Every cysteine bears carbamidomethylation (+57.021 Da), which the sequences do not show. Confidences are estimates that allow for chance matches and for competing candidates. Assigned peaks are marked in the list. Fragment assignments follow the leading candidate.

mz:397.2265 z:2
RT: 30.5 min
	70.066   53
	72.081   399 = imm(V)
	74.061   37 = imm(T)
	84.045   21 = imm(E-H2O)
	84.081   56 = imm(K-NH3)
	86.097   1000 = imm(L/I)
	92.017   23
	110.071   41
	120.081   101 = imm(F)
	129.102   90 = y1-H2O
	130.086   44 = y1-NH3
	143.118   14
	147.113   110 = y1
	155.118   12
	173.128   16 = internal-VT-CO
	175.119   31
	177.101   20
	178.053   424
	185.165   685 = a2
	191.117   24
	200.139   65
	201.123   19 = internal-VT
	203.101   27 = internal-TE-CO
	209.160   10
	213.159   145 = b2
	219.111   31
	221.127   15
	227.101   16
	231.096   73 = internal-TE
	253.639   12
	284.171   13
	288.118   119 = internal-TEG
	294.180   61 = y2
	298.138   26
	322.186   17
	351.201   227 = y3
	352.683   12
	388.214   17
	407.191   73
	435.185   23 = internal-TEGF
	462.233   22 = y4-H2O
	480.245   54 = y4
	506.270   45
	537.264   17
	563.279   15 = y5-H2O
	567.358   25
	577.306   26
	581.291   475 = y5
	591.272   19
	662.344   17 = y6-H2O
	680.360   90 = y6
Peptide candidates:
* LVTEGFK (99%)
Modified residues: none
Elemental formula: C37H60N8O11
Theoretical neutral mass: 792.4382 Da
Precursor error: +0.4 ppm
Intensity explained: 78%
Backbone bonds with an ion: 6 of 6
Stretches of unproven order: none

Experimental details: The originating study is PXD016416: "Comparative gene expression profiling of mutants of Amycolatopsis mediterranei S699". The biological source of the sample is Amycolatopsis mediterranei S699. Sample details: material: cells. The digesting enzyme was trypsin. Mass spectrometer used: Q Exactive.